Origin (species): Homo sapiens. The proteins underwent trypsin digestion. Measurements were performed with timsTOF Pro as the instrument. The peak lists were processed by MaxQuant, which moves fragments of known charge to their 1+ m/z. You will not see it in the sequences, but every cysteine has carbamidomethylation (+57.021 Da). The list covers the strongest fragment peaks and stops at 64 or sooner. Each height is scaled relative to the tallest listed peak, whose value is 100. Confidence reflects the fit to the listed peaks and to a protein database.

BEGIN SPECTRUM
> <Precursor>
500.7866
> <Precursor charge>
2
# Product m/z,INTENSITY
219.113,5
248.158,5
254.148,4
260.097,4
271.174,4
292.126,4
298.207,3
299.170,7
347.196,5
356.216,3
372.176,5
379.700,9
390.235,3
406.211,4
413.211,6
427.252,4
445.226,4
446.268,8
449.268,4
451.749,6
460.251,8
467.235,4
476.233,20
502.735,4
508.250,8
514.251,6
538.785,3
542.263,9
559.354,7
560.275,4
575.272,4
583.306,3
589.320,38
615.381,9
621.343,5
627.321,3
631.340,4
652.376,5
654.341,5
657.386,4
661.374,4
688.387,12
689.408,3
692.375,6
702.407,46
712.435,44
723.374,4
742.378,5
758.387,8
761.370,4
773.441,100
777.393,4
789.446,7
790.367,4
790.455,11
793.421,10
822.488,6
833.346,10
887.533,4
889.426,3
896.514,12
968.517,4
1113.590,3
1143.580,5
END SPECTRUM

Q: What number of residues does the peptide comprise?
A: The peptide is 9 residues long.

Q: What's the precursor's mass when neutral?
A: 999.559 Da; that is (m/z − 1.00728) times 2.

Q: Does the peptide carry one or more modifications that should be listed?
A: The answer is no.

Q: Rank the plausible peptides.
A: NLALLEEAK
ID confidence: 0.99

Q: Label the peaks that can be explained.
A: y3 +EAK 347.196 | y4 +E 476.233 | y5 +L 589.320 | y6 +L 702.407 | y7 +A 773.441 | b3 +NLA 299.170 | a3 271.174 | internal LLE 356.216 | internal LEE 372.176 | internal ALLE 427.252

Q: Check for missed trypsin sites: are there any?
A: None.

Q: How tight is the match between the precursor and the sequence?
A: The theoretical m/z is 500.7873, which gives an error of -1.4 ppm.

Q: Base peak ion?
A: Peak m/z 773.441 -> y7: the last 7 residues (ALLEEAK), charge 1+.

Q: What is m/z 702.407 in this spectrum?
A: The peak at m/z 702.407 comes from y6, that is, the last 6 residues (LLEEAK), charge 1+.